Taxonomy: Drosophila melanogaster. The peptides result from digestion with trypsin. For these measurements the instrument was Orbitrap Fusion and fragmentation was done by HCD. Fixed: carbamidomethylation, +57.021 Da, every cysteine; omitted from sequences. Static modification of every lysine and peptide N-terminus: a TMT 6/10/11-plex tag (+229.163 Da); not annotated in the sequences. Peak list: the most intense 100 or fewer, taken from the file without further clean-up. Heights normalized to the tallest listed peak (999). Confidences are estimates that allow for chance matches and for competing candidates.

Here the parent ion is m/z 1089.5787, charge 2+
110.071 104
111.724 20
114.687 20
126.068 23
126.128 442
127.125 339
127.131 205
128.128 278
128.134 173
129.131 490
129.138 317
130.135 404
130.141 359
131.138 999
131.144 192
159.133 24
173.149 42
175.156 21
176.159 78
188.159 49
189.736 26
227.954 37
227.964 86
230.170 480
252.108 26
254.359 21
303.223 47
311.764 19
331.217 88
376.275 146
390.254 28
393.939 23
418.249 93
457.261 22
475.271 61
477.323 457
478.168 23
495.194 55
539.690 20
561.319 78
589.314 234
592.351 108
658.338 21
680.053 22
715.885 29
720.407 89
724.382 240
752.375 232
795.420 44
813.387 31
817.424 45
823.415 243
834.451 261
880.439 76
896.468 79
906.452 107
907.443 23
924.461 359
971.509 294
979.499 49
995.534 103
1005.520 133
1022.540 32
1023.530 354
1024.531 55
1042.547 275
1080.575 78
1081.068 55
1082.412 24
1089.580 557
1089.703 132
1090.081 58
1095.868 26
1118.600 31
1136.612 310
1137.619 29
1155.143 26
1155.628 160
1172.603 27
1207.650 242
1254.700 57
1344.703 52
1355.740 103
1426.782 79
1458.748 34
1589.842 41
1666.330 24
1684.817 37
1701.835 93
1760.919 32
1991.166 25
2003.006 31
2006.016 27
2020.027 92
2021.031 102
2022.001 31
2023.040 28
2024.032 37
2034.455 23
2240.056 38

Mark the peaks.
376.275 [y1] | 477.323 [y2] | 592.351 [y3] | 720.407 [y4] | 834.451 [y5] | 971.509 [y6] | 1042.547 [y7] | 1155.628 [y8] | 1254.700 [y9] | 1355.740 [y10] | 1426.782 [y11] | 1589.842 [y12] | 795.420 [y12^2] | 1760.919 [y14] | 331.217 [b1] | 418.249 [b2] | 475.271 [b3] | 589.314 [b4] | 752.375 [b5] | 823.415 [b6] | 924.461 [b7] | 1023.530 [b8] | 1136.612 [b9] | 1207.650 [b10] | 1344.703 [b11] | 1458.748 [b12] | 1701.835 [b14] | 817.424 [y5-NH3] | 457.261 [b3-H2O] | 906.452 [b7-H2O] | 907.443 [b7-NH3] | 1005.520 [b8-H2O] | 1118.600 [b9-H2O] | 1684.817 [b14-NH3] | 303.223 [a1] | 390.254 [a2] | 561.319 [a4] | 724.382 [a5] | 896.468 [a7] | 995.534 [a8] | 1080.575 [prec-H2O^2] | 1089.580 [prec^2] | 252.108 [internal HN] | 495.194 [internal HNQD] | 110.071 [immonium H] | 230.170 [whole tag] | 126.128 [tag reporter] | 127.125 [tag reporter] | 127.131 [tag reporter] | 128.128 [tag reporter] | 128.134 [tag reporter] | 129.131 [tag reporter] | 129.138 [tag reporter] | 130.135 [tag reporter] | 130.141 [tag reporter] | 131.138 [tag reporter] | 131.144 [tag reporter] | 1024.531 [b8 M+1] | 1081.068 [prec-H2O^2 M+1] | 1090.081 [prec^2 M+1] | 1137.619 [b9 M+1]

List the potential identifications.
TSGNYATVIAHNQDTK
Assignment confidence: 0.99

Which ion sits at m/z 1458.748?
m/z 1458.748 corresponds to b12, i.e. the first 12 residues (TSGNYATVIAHN), charge 1+.

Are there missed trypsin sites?
No site was missed.